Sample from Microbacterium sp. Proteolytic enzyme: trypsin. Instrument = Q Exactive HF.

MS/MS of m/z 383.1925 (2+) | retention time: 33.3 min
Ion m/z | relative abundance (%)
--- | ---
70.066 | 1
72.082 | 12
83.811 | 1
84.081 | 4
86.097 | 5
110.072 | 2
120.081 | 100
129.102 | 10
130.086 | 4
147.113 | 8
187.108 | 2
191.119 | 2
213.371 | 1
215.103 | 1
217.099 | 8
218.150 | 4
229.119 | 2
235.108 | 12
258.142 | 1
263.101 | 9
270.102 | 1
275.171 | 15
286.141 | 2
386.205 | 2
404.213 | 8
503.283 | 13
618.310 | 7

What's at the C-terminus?
Lysine, written K.

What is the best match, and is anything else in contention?
FDVEGAK, probability 0.99

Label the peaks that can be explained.
mz,ion
72.082,imm(V)
84.081,imm(K-NH3)
120.081,imm(F)
129.102,y1-H2O
130.086,y1-NH3
147.113,y1
187.108,int(DV-CO)
215.103,int(DV)
218.150,y2
229.119,int(VE)
235.108,a2
258.142,y3-NH3
263.101,b2
275.171,y3
286.141,int(VEG)
386.205,y4-H2O
404.213,y4
503.283,y5
618.310,y6

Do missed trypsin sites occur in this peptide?
No.

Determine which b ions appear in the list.
b2.

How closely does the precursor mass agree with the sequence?
The calculated value is m/z 383.1925, and the resulting error is 0.0 ppm.